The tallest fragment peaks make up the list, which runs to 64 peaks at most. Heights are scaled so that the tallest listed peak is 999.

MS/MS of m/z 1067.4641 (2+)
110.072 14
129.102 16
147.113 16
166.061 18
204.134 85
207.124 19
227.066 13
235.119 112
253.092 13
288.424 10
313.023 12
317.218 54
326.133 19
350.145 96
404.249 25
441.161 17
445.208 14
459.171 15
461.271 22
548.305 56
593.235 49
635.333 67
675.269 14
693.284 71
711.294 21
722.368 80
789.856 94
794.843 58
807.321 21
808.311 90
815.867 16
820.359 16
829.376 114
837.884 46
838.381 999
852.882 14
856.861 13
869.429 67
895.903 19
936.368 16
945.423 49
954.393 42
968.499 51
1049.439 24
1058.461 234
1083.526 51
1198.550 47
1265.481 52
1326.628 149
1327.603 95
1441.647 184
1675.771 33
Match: EDVDPHN[Deamidated]GADDVFSSSGSLGK (prob. 0.99)
Modifications: deamidation on N7
Share of listed intensity explained: 88%
Species: Homo sapiens
Fragment ions:
110.072	imm. H
129.102	y1-H2O
147.113	y1
204.134	y2
207.124	int. PH-CO
227.066	b2-H2O
235.119	int. PH
253.092	int. HN[Deamidated]
317.218	y3
326.133	b3-H2O
350.145	int. DPH
404.249	y4
441.161	b4-H2O
459.171	b4
461.271	y5
548.305	y6
593.235	int. PHN[Deamidated]GAD
635.333	y7
675.269	b6-H2O
693.284	b6
722.368	y8
789.856	y16++
808.311	b7
829.376	y17-H2O++
838.381	y17++
869.429	y9
895.903	y18++
936.368	b9
945.423	y19++
968.499	y10
1058.461	prec-H2O++
1083.526	y11
1198.550	y12
1265.481	b12
1326.628	y14
1441.647	y15
1675.771	y17

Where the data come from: The sample was taken from Homo sapiens. The peptides come from proteins digested with trypsin. The peptide ions were fragmented by HCD.